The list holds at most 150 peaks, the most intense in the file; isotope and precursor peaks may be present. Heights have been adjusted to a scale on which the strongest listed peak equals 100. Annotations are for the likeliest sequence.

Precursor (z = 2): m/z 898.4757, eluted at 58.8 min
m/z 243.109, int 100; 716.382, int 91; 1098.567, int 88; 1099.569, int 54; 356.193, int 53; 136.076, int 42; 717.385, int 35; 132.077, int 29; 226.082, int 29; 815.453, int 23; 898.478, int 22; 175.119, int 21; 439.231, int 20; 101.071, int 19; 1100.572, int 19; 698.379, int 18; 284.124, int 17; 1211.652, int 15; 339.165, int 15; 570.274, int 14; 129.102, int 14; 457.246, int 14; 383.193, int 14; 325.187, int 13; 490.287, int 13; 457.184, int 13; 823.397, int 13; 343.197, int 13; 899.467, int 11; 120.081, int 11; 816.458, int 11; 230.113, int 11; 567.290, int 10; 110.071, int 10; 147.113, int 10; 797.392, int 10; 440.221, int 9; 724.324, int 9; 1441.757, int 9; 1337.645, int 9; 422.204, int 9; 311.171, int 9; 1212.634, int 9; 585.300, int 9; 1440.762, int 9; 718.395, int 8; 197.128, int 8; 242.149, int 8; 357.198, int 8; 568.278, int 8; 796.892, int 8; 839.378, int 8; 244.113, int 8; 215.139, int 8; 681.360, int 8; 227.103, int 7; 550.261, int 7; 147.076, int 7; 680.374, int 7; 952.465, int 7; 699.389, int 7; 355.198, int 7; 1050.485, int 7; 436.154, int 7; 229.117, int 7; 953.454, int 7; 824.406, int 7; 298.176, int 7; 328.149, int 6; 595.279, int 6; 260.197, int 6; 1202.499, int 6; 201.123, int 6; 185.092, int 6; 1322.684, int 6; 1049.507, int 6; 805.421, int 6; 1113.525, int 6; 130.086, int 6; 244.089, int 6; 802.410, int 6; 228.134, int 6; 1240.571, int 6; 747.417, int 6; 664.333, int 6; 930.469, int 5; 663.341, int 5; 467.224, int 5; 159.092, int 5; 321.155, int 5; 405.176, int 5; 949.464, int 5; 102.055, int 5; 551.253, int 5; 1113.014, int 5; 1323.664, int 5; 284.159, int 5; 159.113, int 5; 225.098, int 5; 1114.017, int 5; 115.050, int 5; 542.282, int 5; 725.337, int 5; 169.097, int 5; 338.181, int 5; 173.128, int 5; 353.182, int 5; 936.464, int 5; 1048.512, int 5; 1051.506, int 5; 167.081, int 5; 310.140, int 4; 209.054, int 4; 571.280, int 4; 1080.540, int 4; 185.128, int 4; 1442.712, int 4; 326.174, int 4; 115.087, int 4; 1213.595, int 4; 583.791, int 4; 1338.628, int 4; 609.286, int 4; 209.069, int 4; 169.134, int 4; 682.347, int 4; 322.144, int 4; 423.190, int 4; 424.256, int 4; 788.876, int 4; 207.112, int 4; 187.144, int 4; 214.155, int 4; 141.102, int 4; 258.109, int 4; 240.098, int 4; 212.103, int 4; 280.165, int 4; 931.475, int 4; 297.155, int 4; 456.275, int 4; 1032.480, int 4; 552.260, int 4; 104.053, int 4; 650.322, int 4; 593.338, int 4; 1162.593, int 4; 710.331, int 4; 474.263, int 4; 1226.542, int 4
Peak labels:
147.11 → y1 +K
260.20 → y2 +L
490.29 → y4 +TE
716.38 → y6 +PE
815.45 → y7 +V
930.47 → y8 +D
1098.57 → y10 +PA
1211.65 → y11 +L
1440.76 → y13 +TQ
243.11 → b2 +NQ
356.19 → b3 +L
585.30 → b5 +TQ
698.38 → b6 +L
129.10 → y1-H2O
130.09 → y1-NH3
1322.68 → y12-NH3
225.10 → b2-H2O
226.08 → b2-NH3
338.18 → b3-H2O
339.17 → b3-NH3
439.23 → b4-H2O
567.29 → b5-H2O
568.28 → b5-NH3
680.37 → b6-H2O
681.36 → b6-NH3
898.48 → p²⁺
141.10 → internal-PA-CO
169.10 → internal-PA
169.13 → internal-VP-CO
187.14 → internal-LT-CO
197.13 → internal-VP
212.10 → internal-TQ-H2O
214.16 → internal-QL-CO
215.14 → internal-LT
227.10 → internal-PE
230.11 → internal-TQ
242.15 → internal-QL
284.12 → internal-PAD
310.14 → internal-PET-H2O
325.19 → internal-QLT-H2O
328.15 → internal-PET
343.20 → internal-QLT
383.19 → internal-PADV
570.27 → internal-PETEL
609.29 → internal-PADVPE
101.07 → immonium Q
102.06 → immonium E
244.11 → b2 M+1
357.20 → b3 M+1
571.28 → internal-PETEL M+1
699.39 → b6 M+1
717.39 → y6 M+1
718.40 → y6 M+2
816.46 → y7 M+1
931.48 → y8 M+1
1099.57 → y10 M+1
1100.57 → y10 M+2
1441.76 → y13 M+1
Call: NQLTQLPADVPETELK
Probability correct: 0.99
Mods: none; Molecular formula: C78H130N20O28; Calculated monoisotopic mass: 1794.9363 Da; Cleavages seen: 10 of 15; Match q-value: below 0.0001; From protein: Translation initiation factor eIF2B subunit delta (eIF2Bdelta, Q8MPP1); Precursor neutral mass: 1794.937 Da

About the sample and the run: The sample analysed here came from Drosophila melanogaster. Proteolytic enzyme: trypsin. The instrument in this experiment was Q Exactive; ions were fragmented by HCD.